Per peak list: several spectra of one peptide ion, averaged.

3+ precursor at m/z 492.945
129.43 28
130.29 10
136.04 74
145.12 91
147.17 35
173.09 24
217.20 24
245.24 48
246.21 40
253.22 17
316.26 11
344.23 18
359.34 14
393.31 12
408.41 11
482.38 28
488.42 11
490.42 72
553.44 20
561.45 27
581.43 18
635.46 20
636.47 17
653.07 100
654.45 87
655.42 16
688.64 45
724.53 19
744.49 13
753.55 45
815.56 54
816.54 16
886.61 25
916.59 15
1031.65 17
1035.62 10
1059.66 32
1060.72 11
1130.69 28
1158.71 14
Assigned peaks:
653.07 → y11++
145.12 → a2
654.45 → b6
136.04 → Y immonium
490.42 → y4
688.64 → y12++
753.55 → b7
147.17 → y1
561.45 → y5
173.09 → b2
724.53 → y6
655.42 → b6 M+1
916.59 → b8
393.31 → y3
1035.62 → y9
Possible sequences:
1) TALRPDVYAPFVK, very high
PTMs: none; Molecular formula: C70H109N17O18; Backbone bonds with an ion: 9 of 12; Order not fixed by the main ion series: L3-R4, P5-D6, F11-V12

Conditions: Origin (species): Zea mays. The technique used to fragment the peptides was HCD. Fragment masses are of low resolution, good to about 0.5 m/z.